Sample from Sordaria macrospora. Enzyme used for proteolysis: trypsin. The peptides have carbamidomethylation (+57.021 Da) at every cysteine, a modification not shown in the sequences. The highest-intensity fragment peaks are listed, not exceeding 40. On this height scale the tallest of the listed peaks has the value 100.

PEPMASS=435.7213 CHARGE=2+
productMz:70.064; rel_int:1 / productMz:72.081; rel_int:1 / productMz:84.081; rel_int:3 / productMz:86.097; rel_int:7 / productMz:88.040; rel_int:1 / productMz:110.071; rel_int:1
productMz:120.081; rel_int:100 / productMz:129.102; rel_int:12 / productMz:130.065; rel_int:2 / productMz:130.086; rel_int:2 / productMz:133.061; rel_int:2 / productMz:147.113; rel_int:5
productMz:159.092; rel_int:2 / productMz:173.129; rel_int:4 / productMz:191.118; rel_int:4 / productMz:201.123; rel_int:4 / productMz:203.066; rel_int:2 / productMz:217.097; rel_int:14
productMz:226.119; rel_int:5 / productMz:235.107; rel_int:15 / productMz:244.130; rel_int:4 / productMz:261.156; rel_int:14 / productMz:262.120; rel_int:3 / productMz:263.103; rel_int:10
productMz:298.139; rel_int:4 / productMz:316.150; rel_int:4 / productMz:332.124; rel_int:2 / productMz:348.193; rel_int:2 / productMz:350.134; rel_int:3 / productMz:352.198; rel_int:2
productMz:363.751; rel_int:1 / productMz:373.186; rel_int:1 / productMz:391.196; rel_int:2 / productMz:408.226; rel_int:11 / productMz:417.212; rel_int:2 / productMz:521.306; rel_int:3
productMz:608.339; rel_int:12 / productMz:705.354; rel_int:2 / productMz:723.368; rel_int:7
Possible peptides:
* FDSLFNK, 99%
Elemental formula: C41H59N9O12
Monoisotopic mass: 869.4283 Da
Precursor mass error: -0.3 ppm
Matched intensity: 86%
Bonds covered: 6 of 6
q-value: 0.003
Species: Sordaria macrospora
Neutral mass: 869.428 Da
Stretches of unproven order: none
Ions assigned: y1 147.11, y2 261.16, y3 408.23, y4 521.31, y5 608.34, y6 723.37, b2 263.10, b3 350.13, y1-H2O 129.10, y1-NH3 130.09, y2-NH3 244.13, y3-NH3 391.20, y6-H2O 705.35, b3-H2O 332.12, a2 235.11, SL-CO internal 173.13, SL internal 201.12, DS internal 203.07, FN internal 262.12, DSL-H2O internal 298.14, DSL internal 316.15, SLF internal 348.19, K-NH3 immonium 84.08, L/I immonium 86.10, D immonium 88.04, F immonium 120.08